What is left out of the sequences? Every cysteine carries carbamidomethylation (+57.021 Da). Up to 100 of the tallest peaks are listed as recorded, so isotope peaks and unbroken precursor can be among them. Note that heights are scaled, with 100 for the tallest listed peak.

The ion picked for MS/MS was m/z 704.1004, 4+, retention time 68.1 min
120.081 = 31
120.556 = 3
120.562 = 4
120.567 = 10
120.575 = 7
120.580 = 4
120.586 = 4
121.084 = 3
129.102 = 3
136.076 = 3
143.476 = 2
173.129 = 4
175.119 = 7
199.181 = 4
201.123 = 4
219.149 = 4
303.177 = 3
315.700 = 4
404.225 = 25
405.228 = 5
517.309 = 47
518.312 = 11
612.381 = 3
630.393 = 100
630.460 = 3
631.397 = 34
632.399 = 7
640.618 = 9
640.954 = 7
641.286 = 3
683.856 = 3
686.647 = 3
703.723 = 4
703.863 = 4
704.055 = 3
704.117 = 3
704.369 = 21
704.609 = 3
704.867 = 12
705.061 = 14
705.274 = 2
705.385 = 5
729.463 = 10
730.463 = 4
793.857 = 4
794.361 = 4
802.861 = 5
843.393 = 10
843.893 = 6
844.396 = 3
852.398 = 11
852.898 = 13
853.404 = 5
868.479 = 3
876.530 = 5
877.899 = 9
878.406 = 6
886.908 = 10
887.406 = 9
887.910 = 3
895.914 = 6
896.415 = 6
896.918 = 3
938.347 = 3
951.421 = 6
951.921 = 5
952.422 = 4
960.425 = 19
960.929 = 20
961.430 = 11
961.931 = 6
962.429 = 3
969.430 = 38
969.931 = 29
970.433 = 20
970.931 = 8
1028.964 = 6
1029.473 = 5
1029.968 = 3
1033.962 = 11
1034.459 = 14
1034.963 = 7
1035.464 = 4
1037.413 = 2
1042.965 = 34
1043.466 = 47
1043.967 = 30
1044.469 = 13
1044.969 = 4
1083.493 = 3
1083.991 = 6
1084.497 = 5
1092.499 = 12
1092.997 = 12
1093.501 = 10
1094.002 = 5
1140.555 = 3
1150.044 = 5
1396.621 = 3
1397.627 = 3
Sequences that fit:
- ESGEDHSVDVELVHAVSM[Oxidation]FVILTQR (0.99)
Modified residues: oxidation on M18
Molecular formula: C121H193N33O42S
Precursor error: +0.8 ppm
Bonds covered: 11 of 24
Protein: Condensin complex subunit 1 (dpy-28, Q9U2M1)
Precursor neutral mass: 2812.372 Da
Peptide ends: one end was not made by the enzyme
Identified fragments: y1 175.119, y2 303.177, y3 404.225, y4 517.309, y5 630.393, y5++ 315.700, y6 729.463, y7 876.530, b13 1396.621, b15++ 802.861, b16++ 852.398, b17++ 895.914, b18++ 969.430, b19++ 1042.965, b20++ 1092.499, y5-H2O 612.381, b9-H2O 938.347, b10-H2O 1037.413, b15-H2O++ 793.857, b16-H2O++ 843.393, b17-H2O++ 886.908, b18-H2O++ 960.425, b19-H2O++ 1033.962, b20-H2O++ 1083.493, F immonium 120.081, y3 iso1 405.228, y4 iso1 518.312, y5 iso1 631.397, y5 iso2 632.399, y6 iso1 730.463, b15-H2O++ iso1 794.361, b16-H2O++ iso1 843.893, b16-H2O++ iso2 844.396, b16++ iso1 852.898, b16++ iso2 853.404, b17-H2O++ iso1 887.406, b17-H2O++ iso2 887.910, b17++ iso1 896.415, b17++ iso2 896.918, b18-H2O++ iso1 960.929, b18-H2O++ iso2 961.430, b18-H2O++ iso3 961.931, b18++ iso1 969.931, b18++ iso2 970.433, b18++ iso3 970.931, b19-H2O++ iso1 1034.459, b19-H2O++ iso2 1034.963, b19-H2O++ iso3 1035.464, b19++ iso1 1043.466, b19++ iso2 1043.967, b19++ iso3 1044.469, b20-H2O++ iso1 1083.991, b20-H2O++ iso2 1084.497, b20++ iso1 1092.997, b20++ iso2 1093.501, b20++ iso3 1094.002, b13 iso1 1397.627

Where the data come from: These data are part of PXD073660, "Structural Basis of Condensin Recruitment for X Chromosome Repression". The biological material was derived from Caenorhabditis elegans. Conditions of this sample: treatment: BS3 cross-linking; dose: 0.5 mM BS3; extract: in-gel trypsin digest of cross-linked bands. The protein sample was treated with trypsin for digestion. The spectra were recorded on Orbitrap Ascend.